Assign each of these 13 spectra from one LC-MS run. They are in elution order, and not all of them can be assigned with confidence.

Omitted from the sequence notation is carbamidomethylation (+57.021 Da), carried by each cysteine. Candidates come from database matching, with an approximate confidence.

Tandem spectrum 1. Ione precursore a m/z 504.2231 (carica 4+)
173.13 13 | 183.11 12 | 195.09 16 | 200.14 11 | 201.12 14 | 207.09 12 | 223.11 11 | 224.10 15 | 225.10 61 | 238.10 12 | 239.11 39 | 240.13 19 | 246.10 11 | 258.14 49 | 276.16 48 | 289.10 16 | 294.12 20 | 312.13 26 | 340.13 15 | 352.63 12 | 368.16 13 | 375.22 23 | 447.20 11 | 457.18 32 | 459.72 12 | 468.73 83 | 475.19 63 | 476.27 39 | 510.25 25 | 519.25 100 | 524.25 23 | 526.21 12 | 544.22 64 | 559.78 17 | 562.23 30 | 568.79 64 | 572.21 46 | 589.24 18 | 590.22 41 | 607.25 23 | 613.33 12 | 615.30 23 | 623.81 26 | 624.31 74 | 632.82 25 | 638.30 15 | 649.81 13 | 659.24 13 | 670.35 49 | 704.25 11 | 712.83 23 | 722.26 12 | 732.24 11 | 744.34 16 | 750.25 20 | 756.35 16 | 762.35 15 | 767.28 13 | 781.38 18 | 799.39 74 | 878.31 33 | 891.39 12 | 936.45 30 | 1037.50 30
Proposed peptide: HSSYS[Formyl]CQVTHEGHTVEK
Probability: 0.90
PTMs: formylation on S5; Monoisotopic mass: 2012.8647 Da; Precursor mass error: -0.7 ppm; Order not fixed by the main ion series: H1-S2, E16-K17
Ions assigned:
  519.25 y9^2
  468.73 y8^2
  624.31 y11-NH3^2
  799.39 y7
  568.79 y10^2
  475.19 b4
  225.10 b2
  258.14 y2-H2O
  670.35 y6
  276.16 y2
  572.21 b5-H2O
  590.22 b5
  476.27 y4
  239.11 internal TH
  878.31 b7
  457.18 b4-H2O
  562.23 a5
  936.45 y8
  1037.50 y9
  312.13 b3
  623.81 y11-H2O^2
  510.25 y9-H2O^2
  632.82 y11^2
  375.22 y3
  712.83 y12^2
  750.25 b6
  294.12 b3-H2O
  781.38 y7-H2O
  559.78 y10-H2O^2
  195.09 internal GH
  289.10 internal CQ
  201.12 internal VT
  173.13 internal VT-CO
  368.16 internal THE
  238.10 b4^2
  207.09 b2-H2O
  183.11 internal VT-H2O
  613.33 y5
  459.72 y8-H2O^2
  722.26 a6
  447.20 a4
  732.24 b6-H2O

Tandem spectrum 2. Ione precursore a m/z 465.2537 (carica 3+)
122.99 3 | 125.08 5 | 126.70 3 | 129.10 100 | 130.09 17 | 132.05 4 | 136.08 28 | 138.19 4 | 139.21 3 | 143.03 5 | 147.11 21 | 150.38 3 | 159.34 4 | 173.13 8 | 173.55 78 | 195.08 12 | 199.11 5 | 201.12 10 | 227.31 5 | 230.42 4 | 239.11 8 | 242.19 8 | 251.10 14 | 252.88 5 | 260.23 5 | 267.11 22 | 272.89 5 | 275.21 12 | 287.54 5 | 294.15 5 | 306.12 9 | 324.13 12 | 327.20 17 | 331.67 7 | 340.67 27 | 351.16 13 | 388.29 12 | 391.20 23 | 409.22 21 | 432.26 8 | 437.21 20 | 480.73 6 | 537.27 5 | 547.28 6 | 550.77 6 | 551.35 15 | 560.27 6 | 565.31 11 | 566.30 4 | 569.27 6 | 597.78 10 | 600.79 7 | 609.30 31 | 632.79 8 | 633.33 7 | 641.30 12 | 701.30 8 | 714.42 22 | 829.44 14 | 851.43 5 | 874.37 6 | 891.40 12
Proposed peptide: HEGLKN[Deamidated]YYLKK
Probability: 0.99
PTMs: deamidation on N6; Monoisotopic mass: 1392.7402 Da; Precursor mass error: -0.6 ppm; Order not fixed by the main ion series: H1-E2
Ions assigned:
  129.10 y1-H2O
  136.08 imm(Y)
  340.67 b6^2
  714.42 y5
  267.11 b2
  147.11 y1
  409.22 a4
  437.21 b4
  130.09 y1-NH3
  551.35 y4
  829.44 y6
  388.29 y3
  324.13 b3
  275.21 y2
  565.31 b5
  306.12 b3-H2O
  239.11 a2
  331.67 b6-H2O^2
  560.27 b9^2

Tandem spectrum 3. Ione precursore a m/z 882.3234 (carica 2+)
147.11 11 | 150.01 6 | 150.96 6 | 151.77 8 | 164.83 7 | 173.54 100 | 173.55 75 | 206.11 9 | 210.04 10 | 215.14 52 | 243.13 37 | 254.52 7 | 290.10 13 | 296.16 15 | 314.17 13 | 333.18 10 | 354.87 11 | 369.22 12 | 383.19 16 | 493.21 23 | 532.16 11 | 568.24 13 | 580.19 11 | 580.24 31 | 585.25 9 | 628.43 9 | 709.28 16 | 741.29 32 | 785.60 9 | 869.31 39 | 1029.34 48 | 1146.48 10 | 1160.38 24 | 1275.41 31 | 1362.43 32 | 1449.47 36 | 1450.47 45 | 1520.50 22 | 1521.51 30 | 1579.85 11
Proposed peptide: ELASSDMCCESCGEK isolated at M+1
Probability: 0.99
PTMs: only the fixed ones; Monoisotopic mass: 1761.6314 Da; Order not fixed by the main ion series: E1-L2, G13-E14
Ions assigned:
  215.14 a2
  1029.34 y8
  1450.47 y12+i
  869.31 y7
  243.13 b2
  1449.47 y12
  1362.43 y11
  1275.41 y10
  580.24 y5
  1521.51 y13+i
  1160.38 y9
  493.21 y4
  1520.50 y13
  709.28 y6
  383.19 b4-H2O
  296.16 b3-H2O
  290.10 internal SSD
  314.17 b3
  147.11 y1
  333.18 y3
  585.25 b6-H2O

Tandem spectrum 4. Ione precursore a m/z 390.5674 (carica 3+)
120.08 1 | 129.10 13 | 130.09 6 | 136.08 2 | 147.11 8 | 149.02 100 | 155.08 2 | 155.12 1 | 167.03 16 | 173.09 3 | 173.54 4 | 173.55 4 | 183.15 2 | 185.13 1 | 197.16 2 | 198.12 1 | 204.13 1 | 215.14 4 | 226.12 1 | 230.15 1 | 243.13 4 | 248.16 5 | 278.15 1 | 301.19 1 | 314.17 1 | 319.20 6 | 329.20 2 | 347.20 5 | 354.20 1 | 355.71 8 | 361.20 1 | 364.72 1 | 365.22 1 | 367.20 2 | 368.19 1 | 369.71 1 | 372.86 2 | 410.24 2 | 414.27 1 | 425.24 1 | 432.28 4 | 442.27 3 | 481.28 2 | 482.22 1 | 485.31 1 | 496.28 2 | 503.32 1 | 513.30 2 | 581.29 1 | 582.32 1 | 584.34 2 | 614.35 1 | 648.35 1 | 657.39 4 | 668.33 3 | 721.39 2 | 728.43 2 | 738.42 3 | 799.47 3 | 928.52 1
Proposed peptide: KLEAAAT[Dehydrated]ALATK
Probability: 0.90
PTMs: dehydration on T7; Monoisotopic mass: 1168.6816 Da; Precursor mass error: -1.0 ppm; Order not fixed by the main ion series: K1-L2
Ions assigned:
  129.10 y1-H2O
  355.71 y8-H2O^2
  147.11 y1
  319.20 y3
  130.09 y1-NH3
  248.16 y2
  657.39 y7
  432.28 y4
  799.47 y9
  738.42 b8
  442.27 b4
  728.43 y8
  513.30 b5
  584.34 b6
  329.20 y7^2
  496.28 b5-NH3
  721.39 b8-NH3
  503.32 y5
  301.19 y3-H2O
  230.15 y2-H2O
  226.12 internal AAT[Dehydrated]
  354.20 b3-NH3
  361.20 b8-NH3^2
  928.52 y10
  414.27 y4-H2O
  369.71 b8^2
  425.24 b4-NH3
  314.17 internal LEA
  364.72 y8^2
  485.31 y5-H2O

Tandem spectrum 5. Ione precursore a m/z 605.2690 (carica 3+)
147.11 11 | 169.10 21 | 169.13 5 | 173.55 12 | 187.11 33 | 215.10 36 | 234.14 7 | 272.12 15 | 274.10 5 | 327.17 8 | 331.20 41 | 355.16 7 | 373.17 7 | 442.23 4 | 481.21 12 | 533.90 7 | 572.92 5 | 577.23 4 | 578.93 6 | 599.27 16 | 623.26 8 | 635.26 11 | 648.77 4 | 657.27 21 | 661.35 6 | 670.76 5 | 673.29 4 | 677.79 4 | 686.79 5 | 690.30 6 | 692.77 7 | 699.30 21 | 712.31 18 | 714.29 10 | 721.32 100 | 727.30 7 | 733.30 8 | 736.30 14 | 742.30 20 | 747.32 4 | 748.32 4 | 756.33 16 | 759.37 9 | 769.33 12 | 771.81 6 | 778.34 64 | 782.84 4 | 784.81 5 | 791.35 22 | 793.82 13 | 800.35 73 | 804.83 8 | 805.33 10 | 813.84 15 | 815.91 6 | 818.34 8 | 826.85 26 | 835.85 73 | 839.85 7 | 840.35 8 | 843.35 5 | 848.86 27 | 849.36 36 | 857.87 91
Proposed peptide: VDGTPVTQGMETTQPSK with a calcium ion in place of two protons (+37.947 Da); the site is not settled
Probability: 0.90
Ions assigned:
  721.32 y13^2
  857.87 y16^2
  800.35 y15^2
  331.20 y3
  215.10 b2
  849.36 y16-NH3^2
  187.11 a2
  848.86 y16-H2O^2
  791.35 y15-H2O^2
  712.31 y13-H2O^2
  599.27 precursor-H2O^3
  272.12 b3
  147.11 y1
  327.17 internal TQP
  623.26 y11^2
  355.16 b4-H2O
  234.14 y2
  373.17 b4
  533.90 y15^3
  661.35 y6
  274.10 internal DGT
  442.23 y4-NH3

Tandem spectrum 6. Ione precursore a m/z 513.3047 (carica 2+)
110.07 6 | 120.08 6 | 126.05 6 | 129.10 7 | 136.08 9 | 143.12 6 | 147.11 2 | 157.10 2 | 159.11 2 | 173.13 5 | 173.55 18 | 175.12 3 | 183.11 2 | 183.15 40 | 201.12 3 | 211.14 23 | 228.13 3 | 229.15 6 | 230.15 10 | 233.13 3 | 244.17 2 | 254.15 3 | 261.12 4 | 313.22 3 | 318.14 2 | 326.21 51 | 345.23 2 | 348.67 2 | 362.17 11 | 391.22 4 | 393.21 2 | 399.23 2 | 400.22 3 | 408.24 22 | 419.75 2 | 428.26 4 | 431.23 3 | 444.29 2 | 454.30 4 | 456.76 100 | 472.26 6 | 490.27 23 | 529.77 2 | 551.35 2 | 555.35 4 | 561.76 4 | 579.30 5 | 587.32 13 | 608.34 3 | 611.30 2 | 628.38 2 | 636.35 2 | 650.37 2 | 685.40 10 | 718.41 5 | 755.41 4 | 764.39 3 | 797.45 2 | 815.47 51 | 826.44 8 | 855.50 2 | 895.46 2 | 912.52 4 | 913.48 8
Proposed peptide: LPPYTKPPL
Probability: 0.99
PTMs: none; Monoisotopic mass: 1024.5957 Da; Precursor mass error: -0.8 ppm; Termini: one end was not made by the enzyme; Order not fixed by the main ion series: P8-L9
Ions assigned:
  456.76 y8^2
  326.21 y3
  815.47 y7
  183.15 a2
  211.14 b2
  490.27 internal PYTK
  408.24 y7^2
  587.32 internal PPYTK
  362.17 internal PYT
  230.15 internal TK
  136.08 imm(Y)
  229.15 y2
  718.41 y6
  261.12 internal PY
  454.30 y4
  912.52 y8
  555.35 y5
  233.13 internal PY-CO
  399.23 b7^2
  797.45 b7
  393.21 internal YTK

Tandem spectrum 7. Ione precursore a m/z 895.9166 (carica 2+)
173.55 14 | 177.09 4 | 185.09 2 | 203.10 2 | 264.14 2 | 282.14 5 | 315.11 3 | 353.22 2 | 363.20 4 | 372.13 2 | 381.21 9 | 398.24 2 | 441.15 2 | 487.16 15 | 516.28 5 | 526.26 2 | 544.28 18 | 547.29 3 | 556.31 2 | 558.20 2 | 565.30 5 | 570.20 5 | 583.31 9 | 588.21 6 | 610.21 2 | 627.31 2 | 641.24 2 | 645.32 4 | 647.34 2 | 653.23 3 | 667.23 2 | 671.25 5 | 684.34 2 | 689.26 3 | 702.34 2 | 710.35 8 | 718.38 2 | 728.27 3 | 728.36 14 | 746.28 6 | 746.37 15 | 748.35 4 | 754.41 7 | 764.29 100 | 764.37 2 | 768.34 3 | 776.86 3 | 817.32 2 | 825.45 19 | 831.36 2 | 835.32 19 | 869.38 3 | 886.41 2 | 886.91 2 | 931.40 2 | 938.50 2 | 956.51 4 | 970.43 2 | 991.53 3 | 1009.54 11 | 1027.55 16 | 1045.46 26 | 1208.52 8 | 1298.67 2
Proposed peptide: TTPPSVYPLAPGCGDTTG
Probability: 0.90
PTMs: only the fixed ones; Monoisotopic mass: 1789.8193 Da; Precursor mass error: -0.3 ppm; Termini: one end was not made by the enzyme; Order not fixed by the main ion series: P3-V6, P8-L9, C13-T16, T17-G18
Ions assigned:
  764.29 y8
  1045.46 y11
  835.32 y9
  544.28 internal PPSVY
  1027.55 b10
  487.16 internal PGCGD
  746.37 b7
  728.36 b7-H2O
  1009.54 b10-H2O
  583.31 b6
  381.21 internal PPSV
  1208.52 y12
  746.28 y8-H2O
  588.21 internal PGCGDT
  282.14 b3-H2O
  565.30 b6-H2O
  177.09 y2
  956.51 b9
  315.11 internal PGC
  718.38 a7
  203.10 b2
  886.91 precursor-H2O^2
  938.50 b9-H2O
  372.13 internal PGCG
  610.21 y6
  667.23 y7
  185.09 b2-H2O
  817.32 y9-H2O

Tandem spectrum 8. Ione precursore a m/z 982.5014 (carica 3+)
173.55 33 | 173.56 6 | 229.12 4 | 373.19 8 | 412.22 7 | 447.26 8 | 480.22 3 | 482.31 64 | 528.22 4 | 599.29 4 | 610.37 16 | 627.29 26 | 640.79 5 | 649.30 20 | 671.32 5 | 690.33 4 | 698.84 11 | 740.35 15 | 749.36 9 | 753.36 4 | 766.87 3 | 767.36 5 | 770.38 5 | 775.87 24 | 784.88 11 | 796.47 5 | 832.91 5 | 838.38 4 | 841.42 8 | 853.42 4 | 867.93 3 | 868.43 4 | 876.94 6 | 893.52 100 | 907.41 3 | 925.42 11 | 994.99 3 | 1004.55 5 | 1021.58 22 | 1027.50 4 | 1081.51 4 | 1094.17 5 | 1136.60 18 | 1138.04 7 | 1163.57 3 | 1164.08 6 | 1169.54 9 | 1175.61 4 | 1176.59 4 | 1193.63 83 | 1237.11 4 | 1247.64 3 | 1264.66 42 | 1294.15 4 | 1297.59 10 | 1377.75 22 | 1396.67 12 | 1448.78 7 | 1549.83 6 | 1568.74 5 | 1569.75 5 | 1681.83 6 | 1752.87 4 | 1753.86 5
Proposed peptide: FGGEHVPNSPFQVTALAGDQPTVQT[Dehydrated]PLR
Probability: 0.45
Other contenders: FGGEHVPNSPFQVTALAGDQPT[Dehydrated]VQTPLR - 0.40; something unlisted - 0.15
The fragments leave the site open.
Ions assigned, taking the likeliest candidate:
  893.52 y8
  1193.63 y11
  1264.66 y12
  627.29 b6
  775.87 b15-H2O^2
  1021.58 y9
  1377.75 y13
  649.30 b12^2
  1136.60 y10
  740.35 b14-H2O^2
  1396.67 b13
  698.84 b13^2
  784.88 b15^2
  925.42 b9
  1297.59 b12
  1169.54 b11
  749.36 b14^2
  841.42 b16^2
  447.26 y8^2
  373.19 internal PFQ
  1448.78 y14
  412.22 internal TVQT[Dehydrated]
  876.94 b17^2
  1549.83 y15
  1681.83 b16
  832.91 b16-NH3^2
  1569.75 b15+i
  640.79 b12-NH3^2
  796.47 y7
  1004.55 y9-NH3
  671.32 internal PNSPFQ
  1753.86 b17+i
  1568.74 b15
  868.43 b17-NH3^2
  599.29 a6
  1175.61 y11-H2O
  838.38 b8
  1176.59 y11-NH3
  528.22 b5
  690.33 b13-NH3^2
  1752.87 b17
  867.93 b17-H2O^2
  1247.64 y12-NH3
  907.41 b9-H2O

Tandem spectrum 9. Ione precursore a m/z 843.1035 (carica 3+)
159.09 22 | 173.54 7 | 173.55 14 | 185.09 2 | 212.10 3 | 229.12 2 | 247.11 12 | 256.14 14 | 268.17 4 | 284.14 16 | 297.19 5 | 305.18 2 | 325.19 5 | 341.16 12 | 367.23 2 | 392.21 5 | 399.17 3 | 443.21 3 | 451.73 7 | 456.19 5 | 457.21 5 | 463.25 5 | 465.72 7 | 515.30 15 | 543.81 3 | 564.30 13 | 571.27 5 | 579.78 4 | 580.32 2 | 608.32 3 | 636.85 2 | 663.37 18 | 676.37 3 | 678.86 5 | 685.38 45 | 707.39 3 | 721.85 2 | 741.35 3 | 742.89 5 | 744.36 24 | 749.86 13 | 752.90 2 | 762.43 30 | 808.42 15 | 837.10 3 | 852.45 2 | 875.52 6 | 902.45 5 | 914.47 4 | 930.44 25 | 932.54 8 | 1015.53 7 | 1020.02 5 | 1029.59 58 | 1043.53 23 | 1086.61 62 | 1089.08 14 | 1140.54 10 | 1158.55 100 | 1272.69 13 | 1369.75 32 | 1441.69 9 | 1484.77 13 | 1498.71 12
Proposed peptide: DLFIATYQAFPPMPNPPRPPTR isolated at M+1
Probability: 0.40
Other contenders: something unlisted - 0.60
Ions assigned:
  678.86 y12^2
  1020.02 b18-H2O^2
  837.10 precursor-NH3^3
  305.18 y5-NH3^2
  229.12 b2

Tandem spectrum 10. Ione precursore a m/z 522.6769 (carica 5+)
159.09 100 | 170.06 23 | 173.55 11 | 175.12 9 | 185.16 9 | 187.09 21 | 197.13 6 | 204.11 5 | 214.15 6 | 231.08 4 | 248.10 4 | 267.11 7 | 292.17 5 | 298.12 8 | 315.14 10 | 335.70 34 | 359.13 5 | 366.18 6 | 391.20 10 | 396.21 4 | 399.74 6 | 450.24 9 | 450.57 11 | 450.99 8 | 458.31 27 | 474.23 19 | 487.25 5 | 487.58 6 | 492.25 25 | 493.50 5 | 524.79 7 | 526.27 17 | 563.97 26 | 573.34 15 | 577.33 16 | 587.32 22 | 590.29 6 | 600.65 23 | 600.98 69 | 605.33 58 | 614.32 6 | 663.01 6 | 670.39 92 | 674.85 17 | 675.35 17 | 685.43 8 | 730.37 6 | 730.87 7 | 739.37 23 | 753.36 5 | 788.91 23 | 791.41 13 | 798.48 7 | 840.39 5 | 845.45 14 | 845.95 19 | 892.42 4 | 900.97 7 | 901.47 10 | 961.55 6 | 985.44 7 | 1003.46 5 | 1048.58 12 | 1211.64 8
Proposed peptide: KFDTLWQLVEHYSYKPDGLLR isolated at M+1
Probability: 0.99
PTMs: none; Monoisotopic mass: 2607.3486 Da; Order not fixed by the main ion series: K1-D3, G18-L20
Ions assigned:
  159.09 imm(W)
  670.39 y6
  605.33 b5
  335.70 y6^2
  458.31 y4
  563.97 y14^3
  492.25 b4
  788.91 y13^2
  739.37 y12^2
  587.32 b5-H2O
  845.95 y14^2+i
  474.23 b4-H2O
  675.35 y11^2+i
  526.27 y13^3
  674.85 y11^2
  577.33 a5
  573.34 y5
  845.45 y14^2
  791.41 b6
  1048.58 y9
  450.57 y11^3+i
  315.14 internal WQ
  391.20 b3
  901.47 y15-NH3^2+i
  450.24 y11^3
  175.12 y1
  1211.64 y10
  267.11 internal EH
  798.48 y7
  900.97 y15-NH3^2
  730.87 y12-H2O^2+i
  524.79 y9^2
  730.37 y12-H2O^2
  399.74 y7^2
  961.55 y8
  366.18 internal VEH
  292.17 internal YK
  396.21 b6^2

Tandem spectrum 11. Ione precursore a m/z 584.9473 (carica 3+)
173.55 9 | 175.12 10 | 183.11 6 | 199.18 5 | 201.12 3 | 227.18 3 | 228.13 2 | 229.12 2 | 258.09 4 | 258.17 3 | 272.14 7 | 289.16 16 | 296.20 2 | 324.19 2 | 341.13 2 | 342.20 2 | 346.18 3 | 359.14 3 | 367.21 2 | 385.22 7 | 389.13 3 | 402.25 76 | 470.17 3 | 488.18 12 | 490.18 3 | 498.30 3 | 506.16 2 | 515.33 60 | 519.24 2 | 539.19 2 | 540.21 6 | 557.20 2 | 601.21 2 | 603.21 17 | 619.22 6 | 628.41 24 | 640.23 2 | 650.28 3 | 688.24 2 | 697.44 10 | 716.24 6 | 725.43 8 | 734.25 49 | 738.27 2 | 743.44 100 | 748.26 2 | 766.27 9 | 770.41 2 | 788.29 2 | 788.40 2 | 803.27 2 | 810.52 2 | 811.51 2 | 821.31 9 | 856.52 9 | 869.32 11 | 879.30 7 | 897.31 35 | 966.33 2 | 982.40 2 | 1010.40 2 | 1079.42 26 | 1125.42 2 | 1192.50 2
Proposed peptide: MPCTEDYLS[Formyl]LILNR
Probability: 0.90
PTMs: formylation on S9; Monoisotopic mass: 1751.8222 Da; Precursor mass error: -1.2 ppm; Order not fixed by the main ion series: M1-C3
Ions assigned:
  743.44 y6
  402.25 y3
  515.33 y4
  734.25 b6
  897.31 b7
  628.41 y5
  603.21 internal PCTED
  289.16 y2
  488.18 internal PCTE
  869.32 a7
  175.12 y1
  766.27 internal PCTEDY
  856.52 y7
  725.43 y6-H2O
  879.30 b7-H2O
  272.14 y2-NH3
  385.22 y3-NH3
  716.24 b6-H2O
  619.22 b5
  199.18 internal LI-CO
  258.09 internal PC
  258.17 y4^2
  201.12 internal LS[Formyl]-CO
  227.18 internal LI
  359.14 internal PCT
  490.18 b4
  389.13 b3
  498.30 y4-NH3
  506.16 internal CTED
  1010.40 b8
  341.13 internal PCT-H2O
  229.12 internal LS[Formyl]
  324.19 internal LS[Formyl]L-H2O
  342.20 internal LS[Formyl]L
  601.21 b5-H2O
  1125.42 b9
  982.40 a8
  228.13 internal LN

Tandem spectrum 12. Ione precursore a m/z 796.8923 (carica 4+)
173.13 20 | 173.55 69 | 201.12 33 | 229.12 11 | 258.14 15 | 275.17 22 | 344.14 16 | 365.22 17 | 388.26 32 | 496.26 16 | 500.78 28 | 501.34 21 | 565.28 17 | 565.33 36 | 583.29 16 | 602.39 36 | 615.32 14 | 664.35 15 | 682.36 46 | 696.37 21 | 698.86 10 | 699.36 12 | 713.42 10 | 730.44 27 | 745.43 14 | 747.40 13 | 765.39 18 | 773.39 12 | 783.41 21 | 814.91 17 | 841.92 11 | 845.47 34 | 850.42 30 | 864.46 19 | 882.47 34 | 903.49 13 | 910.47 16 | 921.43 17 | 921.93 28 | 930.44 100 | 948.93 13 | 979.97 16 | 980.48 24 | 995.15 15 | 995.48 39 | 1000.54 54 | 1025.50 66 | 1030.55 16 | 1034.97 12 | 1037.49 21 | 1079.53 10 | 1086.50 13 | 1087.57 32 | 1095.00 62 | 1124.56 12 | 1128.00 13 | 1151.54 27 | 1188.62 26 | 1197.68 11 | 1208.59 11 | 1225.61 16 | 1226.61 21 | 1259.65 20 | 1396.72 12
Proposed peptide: LSPPGIMSVLDDVCATMHATGGGADQTLLQK isolated at M+1
Probability: 0.99
PTMs: only the fixed ones; Monoisotopic mass: 3182.5410 Da; Order not fixed by the main ion series: L1-S2, P3-I6, T16-M17, G22-A24, Q30-K31
Ions assigned:
  930.44 y18^2
  1095.00 y21^2
  995.48 y29^3+i
  565.33 b6
  602.39 y5
  845.47 y7
  882.47 b9
  201.12 b2
  1087.57 y11
  388.26 y3
  850.42 y17^2
  921.93 y18-NH3^2
  1151.54 y22^2
  730.44 y6
  1188.62 y12
  980.48 y19^2+i
  275.17 y2
  1037.49 y20^2
  501.34 y4
  696.37 b7
  783.41 b8
  1226.61 b12+i
  173.13 a2
  1259.65 y13
  864.46 b9-H2O
  765.39 b8-H2O
  921.43 y18-H2O^2
  365.22 internal PPGI
  814.91 y16^2
  496.26 internal PPGIM
  1225.61 b12
  979.97 y19^2
  344.14 internal LDD
  583.29 internal PPGIMS
  1030.55 y10
  258.14 y2-NH3
  995.15 y29^3
  1086.50 y21-NH3^2
  699.36 y14^2+i
  1396.72 y14
  841.92 y17-NH3^2
  229.12 internal LD
  713.42 y6-NH3
  698.86 y14^2

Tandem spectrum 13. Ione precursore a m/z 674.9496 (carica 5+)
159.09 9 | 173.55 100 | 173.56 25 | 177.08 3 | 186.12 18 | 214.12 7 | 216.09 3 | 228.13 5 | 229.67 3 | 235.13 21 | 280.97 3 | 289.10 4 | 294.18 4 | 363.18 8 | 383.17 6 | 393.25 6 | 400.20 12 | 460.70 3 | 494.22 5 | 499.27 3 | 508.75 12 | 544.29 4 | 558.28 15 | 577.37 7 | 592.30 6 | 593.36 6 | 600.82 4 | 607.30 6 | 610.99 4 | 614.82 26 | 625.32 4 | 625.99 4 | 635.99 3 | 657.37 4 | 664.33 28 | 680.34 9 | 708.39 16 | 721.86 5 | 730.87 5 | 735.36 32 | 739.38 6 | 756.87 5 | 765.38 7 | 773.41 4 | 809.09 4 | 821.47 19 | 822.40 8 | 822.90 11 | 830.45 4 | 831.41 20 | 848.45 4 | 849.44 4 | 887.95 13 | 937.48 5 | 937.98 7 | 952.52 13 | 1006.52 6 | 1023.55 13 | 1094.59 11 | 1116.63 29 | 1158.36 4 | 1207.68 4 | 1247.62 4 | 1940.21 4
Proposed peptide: RHLEEHVDVLMTSNIVQCLAAMLDTVVFK isolated at M+2
Probability: 0.99
PTMs: only the fixed ones; Monoisotopic mass: 3367.7091 Da; Order not fixed by the main ion series: R1-D8, S13-N14, Q17-C18, T25-V26, F28-K29
Ions assigned:
  614.82 b10^2
  831.41 b14^2
  821.47 y7
  708.39 y6
  558.28 b9^2
  952.52 y8
  1023.55 y9
  887.95 b15^2
  508.75 b8^2
  822.90 b14-NH3^2
  1094.59 y10
  680.34 b11^2
  822.40 b14-H2O^2
  937.98 b16^2+i
  765.38 b13-H2O^2
  393.25 y3
  739.38 y13-H2O^2
  592.30 b15^3
  593.36 y5
  1006.52 y9-NH3
  721.86 b12-H2O^2
  730.87 b12^2
  937.48 b16^2
  1207.68 y11
  294.18 y2
  625.32 b16^3

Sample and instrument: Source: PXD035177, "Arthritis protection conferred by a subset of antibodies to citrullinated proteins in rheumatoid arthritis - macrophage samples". The sample comes from Mus musculus. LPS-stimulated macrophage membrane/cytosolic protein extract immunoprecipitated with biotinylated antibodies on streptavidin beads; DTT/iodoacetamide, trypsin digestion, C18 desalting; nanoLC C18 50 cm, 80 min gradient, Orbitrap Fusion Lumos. Recorded for this sample: material: macrophage protein extract; treatment: LPS stimulation overnight; dose: 500 ng/ml LPS; extract: immunoprecipitation with biotinylated monoclonal antibody. The protease used was trypsin. For these measurements the instrument was Orbitrap Fusion Lumos and fragmentation was done by HCD.